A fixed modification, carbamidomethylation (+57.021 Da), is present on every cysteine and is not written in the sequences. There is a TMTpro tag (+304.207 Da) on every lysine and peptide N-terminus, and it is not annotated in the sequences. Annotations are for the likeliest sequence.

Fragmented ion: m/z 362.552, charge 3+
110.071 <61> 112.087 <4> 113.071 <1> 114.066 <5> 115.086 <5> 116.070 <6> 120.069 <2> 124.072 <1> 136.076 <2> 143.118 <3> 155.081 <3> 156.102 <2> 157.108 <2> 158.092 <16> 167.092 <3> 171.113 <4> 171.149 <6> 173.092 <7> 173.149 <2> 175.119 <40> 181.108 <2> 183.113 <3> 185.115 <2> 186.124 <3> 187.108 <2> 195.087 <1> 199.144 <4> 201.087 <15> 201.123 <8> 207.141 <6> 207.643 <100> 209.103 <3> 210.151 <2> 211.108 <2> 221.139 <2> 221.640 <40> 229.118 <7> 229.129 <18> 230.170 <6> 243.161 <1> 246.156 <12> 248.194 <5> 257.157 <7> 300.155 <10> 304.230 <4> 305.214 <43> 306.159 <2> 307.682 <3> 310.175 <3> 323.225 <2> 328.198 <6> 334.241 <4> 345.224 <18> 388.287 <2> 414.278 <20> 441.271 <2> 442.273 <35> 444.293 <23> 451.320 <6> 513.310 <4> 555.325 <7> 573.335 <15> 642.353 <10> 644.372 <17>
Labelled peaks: 110.07 imm H | 112.09 imm R-NH3 | 143.12 internal VA-CO | 157.11 y1-H2O | 158.09 y1-NH3 | 171.11 internal VA | 171.15 internal VV-CO | 173.09 internal AE-CO | 175.12 y1 | 199.14 internal VV | 201.09 internal AE | 201.12 internal EV-CO | 211.11 internal EV-H2O | 221.64 b1^2 | 229.12 internal EV | 229.13 y2-NH3 | 246.16 y2 | 257.16 b2^2 | 300.16 internal AEV | 305.21 tag ion | 328.20 y3-NH3 | 345.22 y3 | 414.28 a1 | 442.27 b1 | 444.29 y4 | 513.31 b2 | 555.33 y5-H2O | 573.34 y5 | 642.35 b3 | 644.37 y6
Shortlist:
- HAEVVAR | very strong
Molecular formula: C41[13C]7H81N13[15N]2O13; Bond coverage: 6 of 6; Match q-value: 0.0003; Source protein: Na(+)/H(+) exchange regulatory cofactor NHE-RF2 (Nherf2, Q9JHL1); Location: 209-215; Protein's organism: Mus musculus; Observed mass: 1084.634 Da; Order not shown by the fragments: none

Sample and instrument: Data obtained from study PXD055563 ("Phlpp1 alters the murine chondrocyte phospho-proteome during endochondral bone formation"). The biological material was derived from Mus musculus. Experimental condition: material: chondrocytes; extract: total protein (unenriched); fraction: 06. Proteins were cut into peptides with trypsin. These spectra were measured on Orbitrap Fusion Lumos.